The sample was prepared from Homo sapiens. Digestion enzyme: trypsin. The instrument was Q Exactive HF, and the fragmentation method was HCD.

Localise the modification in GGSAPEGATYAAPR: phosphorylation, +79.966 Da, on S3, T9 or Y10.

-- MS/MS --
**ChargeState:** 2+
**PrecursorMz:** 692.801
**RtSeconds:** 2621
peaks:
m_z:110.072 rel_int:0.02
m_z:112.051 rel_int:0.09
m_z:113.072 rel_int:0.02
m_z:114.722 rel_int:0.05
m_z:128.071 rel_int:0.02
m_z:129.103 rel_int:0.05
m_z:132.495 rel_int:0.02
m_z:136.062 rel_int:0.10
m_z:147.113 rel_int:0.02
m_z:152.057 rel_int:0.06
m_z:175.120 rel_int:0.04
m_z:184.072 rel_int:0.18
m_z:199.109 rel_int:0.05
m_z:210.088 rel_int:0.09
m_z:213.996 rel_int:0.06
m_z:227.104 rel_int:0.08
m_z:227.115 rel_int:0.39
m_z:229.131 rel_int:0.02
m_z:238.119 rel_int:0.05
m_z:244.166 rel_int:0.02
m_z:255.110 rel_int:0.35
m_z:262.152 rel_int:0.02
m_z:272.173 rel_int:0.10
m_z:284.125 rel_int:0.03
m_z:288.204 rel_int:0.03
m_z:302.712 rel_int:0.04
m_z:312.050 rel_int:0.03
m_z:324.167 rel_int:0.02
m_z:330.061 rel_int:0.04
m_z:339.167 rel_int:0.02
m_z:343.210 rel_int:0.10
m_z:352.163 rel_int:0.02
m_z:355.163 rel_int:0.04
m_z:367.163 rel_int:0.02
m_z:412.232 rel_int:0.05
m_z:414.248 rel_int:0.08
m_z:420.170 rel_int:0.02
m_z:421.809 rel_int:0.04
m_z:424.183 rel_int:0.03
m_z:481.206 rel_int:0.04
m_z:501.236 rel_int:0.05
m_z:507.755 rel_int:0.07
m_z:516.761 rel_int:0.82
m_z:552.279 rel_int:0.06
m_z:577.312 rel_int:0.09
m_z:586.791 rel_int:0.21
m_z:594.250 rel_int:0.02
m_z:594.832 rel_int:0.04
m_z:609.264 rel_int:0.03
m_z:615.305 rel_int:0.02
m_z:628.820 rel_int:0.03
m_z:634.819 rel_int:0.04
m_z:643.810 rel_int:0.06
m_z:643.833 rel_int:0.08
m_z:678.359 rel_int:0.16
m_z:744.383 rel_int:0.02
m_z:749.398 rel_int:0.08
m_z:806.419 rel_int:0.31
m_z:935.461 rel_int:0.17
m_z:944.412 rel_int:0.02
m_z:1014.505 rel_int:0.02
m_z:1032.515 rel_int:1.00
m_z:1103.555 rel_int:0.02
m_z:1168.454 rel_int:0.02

Evidence: y10(2+) at 516.761, y8 at 806.419 and y10 at 1032.515. Fits S3. Does not fit T9. A modification at S3 accounts for y10(2+) at 516.761, y8 at 806.419 and y10 at 1032.515, whereas one at Y10 does not. The modification is placed on S3, which gives GGS[+79.9663]APEGATYAAPR.

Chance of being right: 99%
Fragment assignments: y1 175.120 | y2 272.173 | y3 343.210 | y4 414.248 | y5 577.312 | y6 678.359 | y7 749.398 | y8 806.419 | y9 935.461 | y10 1032.515 | y10(2+) 516.761 | y11 1103.555 | y11(2+) 552.279 | y10-18 1014.505 | y10-18(2+) 507.755 | y12-98(2+) 586.791 | y13-98(2+) 615.305 | b3-98 184.072 | b4-98 255.110 | b5-98 352.163 | b6-98 481.206 | b8-98 609.264 | b11-98 944.412 | prec-98(2+) 643.810 | int PE-28 199.109 | int PE 227.104 | int PEG 284.125 | int APEG 355.163